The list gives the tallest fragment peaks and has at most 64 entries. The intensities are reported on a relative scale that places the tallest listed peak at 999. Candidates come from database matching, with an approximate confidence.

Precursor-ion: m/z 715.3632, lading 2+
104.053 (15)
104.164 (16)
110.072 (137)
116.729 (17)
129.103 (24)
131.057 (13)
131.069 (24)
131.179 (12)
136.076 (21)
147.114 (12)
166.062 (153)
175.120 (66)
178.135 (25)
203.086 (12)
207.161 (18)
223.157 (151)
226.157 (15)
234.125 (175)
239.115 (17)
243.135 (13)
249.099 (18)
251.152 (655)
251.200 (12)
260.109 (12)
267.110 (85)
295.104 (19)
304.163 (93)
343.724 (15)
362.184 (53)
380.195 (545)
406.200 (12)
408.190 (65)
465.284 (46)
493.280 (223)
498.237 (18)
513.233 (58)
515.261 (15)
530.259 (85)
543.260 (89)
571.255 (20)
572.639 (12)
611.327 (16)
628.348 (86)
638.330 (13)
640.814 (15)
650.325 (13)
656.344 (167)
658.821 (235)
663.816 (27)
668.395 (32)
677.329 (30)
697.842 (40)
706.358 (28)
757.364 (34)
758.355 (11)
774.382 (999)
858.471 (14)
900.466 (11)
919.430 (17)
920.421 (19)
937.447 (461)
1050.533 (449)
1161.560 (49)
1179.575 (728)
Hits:
1) LHELYPFPEER [confident]
Modified residues: none
Formula: C67H96N16O19
Theoretical neutral mass: 1428.7038 Da
Precursor error: +5.6 ppm
Bonds covered: 9 of 10
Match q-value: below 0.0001
Source protein: Large ribosomal subunit protein uL15 (rplO, A0A4P6HP19)
Protein positions: 3-13
Precursor neutral mass: 1428.712 Da
Residues whose order the peaks leave open: P8-E9
Peaks accounted for:
104.053 (15) = ?
104.164 (16) = ?
110.072 (137) = H immonium
116.729 (17) = ?
129.103 (24) = ?
131.057 (13) = ?
131.069 (24) = ?
131.179 (12) = ?
136.076 (21) = Y immonium
147.114 (12) = ?
166.062 (153) = ?
175.120 (66) = y1
178.135 (25) = ?
203.086 (12) = ?
207.161 (18) = ?
223.157 (151) = a2
226.157 (15) = ?
234.125 (175) = ?
239.115 (17) = internal HE-CO
243.135 (13) = internal EL
249.099 (18) = internal HE-H2O
251.152 (655) = b2
251.200 (12) = ?
260.109 (12) = ?
267.110 (85) = internal HE
295.104 (19) = ?
304.163 (93) = y2
343.724 (15) = ?
362.184 (53) = b3-H2O
380.195 (545) = b3
406.200 (12) = internal ELY
408.190 (65) = ?
465.284 (46) = a4
493.280 (223) = b4
498.237 (18) = ?
513.233 (58) = y4-NH3
515.261 (15) = ?
530.259 (85) = y4
543.260 (89) = internal HELY
571.255 (20) = ?
572.639 (12) = ?
611.327 (16) = ?
628.348 (86) = a5
638.330 (13) = b5-H2O
640.814 (15) = ?
650.325 (13) = ?
656.344 (167) = b5
658.821 (235) = y10++
663.816 (27) = ?
668.395 (32) = ?
677.329 (30) = y5
697.842 (40) = ?
706.358 (28) = precursor-H2O++
757.364 (34) = ?
758.355 (11) = ?
774.382 (999) = y6
858.471 (14) = ?
900.466 (11) = b7
919.430 (17) = y7-H2O
920.421 (19) = y7-NH3
937.447 (461) = y7
1050.533 (449) = y8
1161.560 (49) = y9-H2O
1179.575 (728) = y9

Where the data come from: Conditions of this sample: material: cells; genotype: wild type; treatment: electron donor: ethanol; dose: 20 mM; medium: sulfate basal medium with cobalt and vitamin B12; time: mid-exponential phase. Proteolytic enzyme: trypsin. The instrument in this experiment was Orbitrap Exploris 480; ions were fragmented by HCD.